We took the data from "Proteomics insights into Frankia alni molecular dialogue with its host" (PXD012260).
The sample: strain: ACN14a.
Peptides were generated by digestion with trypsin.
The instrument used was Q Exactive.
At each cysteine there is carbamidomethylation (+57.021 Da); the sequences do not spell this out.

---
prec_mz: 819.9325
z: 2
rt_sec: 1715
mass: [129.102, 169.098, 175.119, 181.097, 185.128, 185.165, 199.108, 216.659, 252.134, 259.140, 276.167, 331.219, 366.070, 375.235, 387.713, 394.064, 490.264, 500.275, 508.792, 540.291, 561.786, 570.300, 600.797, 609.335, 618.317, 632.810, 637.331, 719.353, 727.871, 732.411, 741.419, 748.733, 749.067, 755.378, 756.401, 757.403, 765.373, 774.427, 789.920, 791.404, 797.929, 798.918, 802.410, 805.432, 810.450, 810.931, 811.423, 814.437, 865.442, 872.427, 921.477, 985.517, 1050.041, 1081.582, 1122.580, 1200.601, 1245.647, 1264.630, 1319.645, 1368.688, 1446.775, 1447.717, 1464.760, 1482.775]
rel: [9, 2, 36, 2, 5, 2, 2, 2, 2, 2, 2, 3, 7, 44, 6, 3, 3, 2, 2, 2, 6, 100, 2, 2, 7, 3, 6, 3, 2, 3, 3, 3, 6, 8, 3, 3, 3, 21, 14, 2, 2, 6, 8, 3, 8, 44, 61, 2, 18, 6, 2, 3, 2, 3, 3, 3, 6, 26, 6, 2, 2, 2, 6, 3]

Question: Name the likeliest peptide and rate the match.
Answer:
- LALSDHLDRQDVTR (secure, 99%)

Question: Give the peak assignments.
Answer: 175.119 is y1; 185.128 is b2; 259.140 is y2-NH3; 276.167 is y2; 375.235 is y3; 490.264 is y4; 500.275 is b5; 561.786 is y9-NH3²⁺; 570.300 is y9²⁺; 609.335 is a6; 618.317 is y5; 637.331 is b6; 719.353 is y12-NH3²⁺; 727.871 is y12²⁺; 732.411 is b7-H2O; 757.403 is y6-NH3; 774.427 is y6; 810.931 is precursor-H2O²⁺; 811.423 is precursor-NH3²⁺; 865.442 is b8; 872.427 is y7-NH3; 1264.630 is b11; 1447.717 is b13-NH3

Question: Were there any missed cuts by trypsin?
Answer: 1, C-terminal to R9.

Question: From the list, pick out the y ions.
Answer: y1, y2, y3, y4, y5, y6, y9 and y12.

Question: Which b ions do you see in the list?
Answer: b2, b5, b6, b8 and b11.